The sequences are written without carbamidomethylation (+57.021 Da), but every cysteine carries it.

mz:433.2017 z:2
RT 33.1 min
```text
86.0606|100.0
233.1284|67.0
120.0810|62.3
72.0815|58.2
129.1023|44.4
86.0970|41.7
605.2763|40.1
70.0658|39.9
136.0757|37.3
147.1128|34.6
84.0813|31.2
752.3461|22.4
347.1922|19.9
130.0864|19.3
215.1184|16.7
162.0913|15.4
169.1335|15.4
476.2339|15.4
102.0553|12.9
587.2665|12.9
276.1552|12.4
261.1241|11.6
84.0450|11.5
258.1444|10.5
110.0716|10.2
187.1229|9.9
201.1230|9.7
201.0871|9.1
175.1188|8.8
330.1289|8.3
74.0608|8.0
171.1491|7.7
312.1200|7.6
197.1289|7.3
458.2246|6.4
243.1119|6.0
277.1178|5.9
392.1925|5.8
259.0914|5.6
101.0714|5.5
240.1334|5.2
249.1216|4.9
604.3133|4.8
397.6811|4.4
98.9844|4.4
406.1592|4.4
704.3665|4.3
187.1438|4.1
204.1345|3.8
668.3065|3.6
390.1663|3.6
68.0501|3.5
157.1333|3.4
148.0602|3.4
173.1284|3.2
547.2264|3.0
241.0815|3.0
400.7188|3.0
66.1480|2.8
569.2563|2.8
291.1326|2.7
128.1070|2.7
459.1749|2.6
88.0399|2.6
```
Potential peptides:
- (+42.01)-AFEEAEK (strong, 85%)
Molecular formula: C38H56N8O15
Monoisotopic mass: 864.3865 Da
Error: +2.7 ppm
Cleavages seen: 6 of 6
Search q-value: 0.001
Source protein: Transitional endoplasmic reticulum ATPase (VCP, P55072)
Protein positions: 289-295
Species: Homo sapiens
Order not shown by the fragments: none
Marked peaks:
| m/z | ion |
|---|---|
| 86.06 | a1 |
| 233.13 | a2 |
| 120.08 | imm(F) |
| 129.10 | y1-H2O |
| 605.28 | y5 |
| 147.11 | y1 |
| 84.08 | imm(K-NH3) |
| 752.35 | y6 |
| 347.19 | y3 |
| 130.09 | y1-NH3 |
| 476.23 | y4 |
| 102.06 | imm(E) |
| 587.27 | y5-H2O |
| 276.16 | y2 |
| 261.12 | b2 |
| 84.05 | imm(E-H2O) |
| 258.14 | y2-H2O |
| 201.09 | int(EA) |
| 330.13 | int(EEA) |
| 312.12 | int(EEA-H2O) |
| 458.22 | y4-H2O |
| 243.11 | b2-H2O |
| 277.12 | int(FE) |
| 259.09 | int(EE) |
| 249.12 | int(FE-CO) |
| 406.16 | int(FEE) |
| 390.17 | b3 |
| 241.08 | int(EE-H2O) |
| 459.17 | int(EEAE) |

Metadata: The biological material was derived from Homo sapiens. Proteins were proteolysed with trypsin. Acquisition details: instrument Q Exactive Plus, fragmentation HCD.